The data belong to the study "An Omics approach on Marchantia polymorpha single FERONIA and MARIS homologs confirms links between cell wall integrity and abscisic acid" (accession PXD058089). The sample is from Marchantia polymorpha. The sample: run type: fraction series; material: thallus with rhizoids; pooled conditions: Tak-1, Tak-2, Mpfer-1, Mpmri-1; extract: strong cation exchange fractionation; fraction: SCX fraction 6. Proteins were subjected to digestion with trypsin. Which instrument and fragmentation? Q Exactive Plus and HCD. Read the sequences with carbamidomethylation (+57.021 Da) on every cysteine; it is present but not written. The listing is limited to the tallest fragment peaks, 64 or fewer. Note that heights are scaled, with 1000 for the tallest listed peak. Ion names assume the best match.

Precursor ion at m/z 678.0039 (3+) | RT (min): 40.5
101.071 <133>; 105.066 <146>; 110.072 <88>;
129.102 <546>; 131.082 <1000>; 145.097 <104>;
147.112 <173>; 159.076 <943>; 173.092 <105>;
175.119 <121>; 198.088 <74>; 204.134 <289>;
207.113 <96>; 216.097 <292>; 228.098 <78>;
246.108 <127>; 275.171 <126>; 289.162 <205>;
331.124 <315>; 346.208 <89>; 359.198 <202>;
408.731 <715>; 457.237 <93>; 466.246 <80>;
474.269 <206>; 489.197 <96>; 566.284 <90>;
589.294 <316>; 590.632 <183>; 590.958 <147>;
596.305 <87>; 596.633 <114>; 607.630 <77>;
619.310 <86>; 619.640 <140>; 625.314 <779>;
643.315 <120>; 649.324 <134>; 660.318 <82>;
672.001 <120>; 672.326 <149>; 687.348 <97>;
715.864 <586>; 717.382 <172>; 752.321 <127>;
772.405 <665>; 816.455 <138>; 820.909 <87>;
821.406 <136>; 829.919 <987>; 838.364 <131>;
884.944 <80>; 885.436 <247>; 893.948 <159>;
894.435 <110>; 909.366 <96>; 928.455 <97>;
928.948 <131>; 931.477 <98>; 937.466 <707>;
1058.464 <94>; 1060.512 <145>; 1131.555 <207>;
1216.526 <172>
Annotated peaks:
mz,ion
101.071,immonium Q
129.102,y1-H2O
131.082,a2
147.112,y1
159.076,b2
198.088,internal-SQ-H2O
204.134,y2
216.097,internal-SQ
228.098,b3-H2O
246.108,b3
275.171,y3
331.124,internal-SQD
346.208,y4
359.198,y7++
408.731,y8++
457.237,y5-NH3
466.246,y9++
474.269,y5
489.197,b5
566.284,y11++
589.294,y6
596.305,y17+++
625.314,y18+++
672.001,parent-H2O+++
672.326,parent-NH3+++
687.348,y13++
715.864,y14++
717.382,y7
772.405,y15++
816.455,y8
820.909,y16-H2O++
821.406,y16-NH3++
829.919,y16++
884.944,y17-H2O++
885.436,y17-NH3++
893.948,y17++
928.455,y18-H2O++
928.948,y18-NH3++
931.477,y9
937.466,y18++
1131.555,y11
Top candidate: SASQDLGNKAEDVKDQAAGK [0.99]
PTMs: none
Theoretical neutral mass: 2030.9869 Da
Error: +1.5 ppm
Intensity explained: 81%
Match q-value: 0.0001
Protein: Uncharacterized protein (AXG93_638s1150, A0A176W523)
Location: 125-144
Taxon: Marchantia polymorpha
Measured neutral mass: 2030.990 Da
Order not shown by the fragments: S1-A2, N8-K9, A10-E11